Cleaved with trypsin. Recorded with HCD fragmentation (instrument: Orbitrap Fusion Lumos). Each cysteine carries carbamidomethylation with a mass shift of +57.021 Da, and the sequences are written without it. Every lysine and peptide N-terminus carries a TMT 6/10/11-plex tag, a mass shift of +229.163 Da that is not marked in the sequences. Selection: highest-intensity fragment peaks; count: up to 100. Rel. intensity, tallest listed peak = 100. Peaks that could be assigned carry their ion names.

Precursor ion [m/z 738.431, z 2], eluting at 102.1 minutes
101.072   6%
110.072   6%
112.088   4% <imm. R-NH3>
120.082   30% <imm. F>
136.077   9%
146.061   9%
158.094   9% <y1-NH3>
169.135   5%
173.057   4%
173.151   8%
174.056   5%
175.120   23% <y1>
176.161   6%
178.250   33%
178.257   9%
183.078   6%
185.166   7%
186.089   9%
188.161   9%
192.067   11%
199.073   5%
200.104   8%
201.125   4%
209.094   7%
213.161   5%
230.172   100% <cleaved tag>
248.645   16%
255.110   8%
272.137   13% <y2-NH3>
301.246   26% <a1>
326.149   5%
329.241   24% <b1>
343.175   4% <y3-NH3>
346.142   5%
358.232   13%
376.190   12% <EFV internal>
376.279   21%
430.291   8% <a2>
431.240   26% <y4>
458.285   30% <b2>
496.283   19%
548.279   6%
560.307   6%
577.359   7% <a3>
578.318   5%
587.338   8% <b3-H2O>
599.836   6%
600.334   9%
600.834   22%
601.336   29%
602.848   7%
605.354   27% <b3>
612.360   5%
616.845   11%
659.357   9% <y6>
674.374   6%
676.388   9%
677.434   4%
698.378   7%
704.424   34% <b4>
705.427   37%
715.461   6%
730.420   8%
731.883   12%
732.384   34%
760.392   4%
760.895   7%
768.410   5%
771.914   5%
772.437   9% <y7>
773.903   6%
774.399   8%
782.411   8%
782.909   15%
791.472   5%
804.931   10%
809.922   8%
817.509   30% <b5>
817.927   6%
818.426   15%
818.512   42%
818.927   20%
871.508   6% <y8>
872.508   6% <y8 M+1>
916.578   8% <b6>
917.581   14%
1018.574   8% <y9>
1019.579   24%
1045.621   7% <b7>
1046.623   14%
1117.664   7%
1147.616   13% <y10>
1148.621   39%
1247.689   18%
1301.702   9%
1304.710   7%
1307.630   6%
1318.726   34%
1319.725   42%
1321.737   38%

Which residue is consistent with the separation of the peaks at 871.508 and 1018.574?
They sit 147.066 apart, and that matches phenylalanine (F) (residue mass 147.068).

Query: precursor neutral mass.
1474.847 Da; that is (m/z − 1.00728) times 2.

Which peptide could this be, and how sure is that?
VEFVLVEAANR [very strong, 99%]